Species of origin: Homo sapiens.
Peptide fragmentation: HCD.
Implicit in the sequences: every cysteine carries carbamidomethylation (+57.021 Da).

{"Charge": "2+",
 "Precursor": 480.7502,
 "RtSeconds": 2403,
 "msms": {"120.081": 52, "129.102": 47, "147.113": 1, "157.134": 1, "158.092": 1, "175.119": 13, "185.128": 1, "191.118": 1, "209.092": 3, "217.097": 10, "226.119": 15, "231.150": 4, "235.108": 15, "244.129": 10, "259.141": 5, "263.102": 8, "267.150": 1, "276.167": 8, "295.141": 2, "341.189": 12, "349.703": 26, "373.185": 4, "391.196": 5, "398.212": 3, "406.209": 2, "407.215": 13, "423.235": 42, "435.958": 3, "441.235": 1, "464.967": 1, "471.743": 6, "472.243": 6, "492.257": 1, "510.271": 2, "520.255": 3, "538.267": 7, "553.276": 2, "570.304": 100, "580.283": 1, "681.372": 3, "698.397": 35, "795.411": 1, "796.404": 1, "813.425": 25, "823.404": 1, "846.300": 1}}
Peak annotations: 120.081 F immonium | 158.092 y1-NH3 | 175.119 y1 | 235.108 a2 | 244.129 DK internal | 259.141 y2-NH3 | 263.102 b2 | 276.167 y2 | 341.189 y5-NH3(2+) | 349.703 y5(2+) | 373.185 b3-H2O | 391.196 b3 | 398.212 y6-H2O(2+) | 406.209 y3-NH3 | 407.215 y6(2+) | 423.235 y3 | 471.743 precursor-H2O(2+) | 472.243 precursor-H2O(2+) isotope | 510.271 a4 | 520.255 b4-H2O | 538.267 b4 | 553.276 y4-NH3 | 570.304 y4 | 681.372 y5-NH3 | 698.397 y5 | 795.411 y6-H2O | 796.404 y6-NH3 | 813.425 y6
Candidates, best first:
1. FDKFFTR - confident, 99%
Molecular formula: C47H65N11O11
Calculated monoisotopic mass: 959.4865 Da
Explained intensity: 81%
Cleavages seen: 6 of 6